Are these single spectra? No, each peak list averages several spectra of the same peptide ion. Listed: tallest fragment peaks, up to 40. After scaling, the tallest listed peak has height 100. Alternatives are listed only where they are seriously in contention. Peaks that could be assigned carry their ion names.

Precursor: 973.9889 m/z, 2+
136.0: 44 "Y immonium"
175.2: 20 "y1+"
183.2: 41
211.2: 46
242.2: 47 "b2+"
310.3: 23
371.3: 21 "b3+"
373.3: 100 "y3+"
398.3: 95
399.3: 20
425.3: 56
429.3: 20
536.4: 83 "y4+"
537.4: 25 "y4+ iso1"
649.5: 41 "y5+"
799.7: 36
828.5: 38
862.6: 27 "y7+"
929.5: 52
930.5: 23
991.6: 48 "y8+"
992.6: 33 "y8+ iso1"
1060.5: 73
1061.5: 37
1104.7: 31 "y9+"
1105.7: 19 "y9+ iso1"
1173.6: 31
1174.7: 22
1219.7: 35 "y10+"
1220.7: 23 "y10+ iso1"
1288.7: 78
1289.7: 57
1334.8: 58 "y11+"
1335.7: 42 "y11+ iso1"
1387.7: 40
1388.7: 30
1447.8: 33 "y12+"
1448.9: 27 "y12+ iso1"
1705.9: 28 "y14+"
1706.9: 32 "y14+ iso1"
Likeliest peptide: LQEELDDIENVIYPTR
Conf.: 99%
Other candidates: none in contention
Modified residues: none | Calculated mass: 1945.9633 Da | Cleavages seen: 12 of 15 | Order not fixed by the main ion series: L1-Q2, N10-V11, P14-T15

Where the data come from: Source organism: Zea mays. How were the ions fragmented? By HCD. Fragment m/z values are accurate only to about 0.5.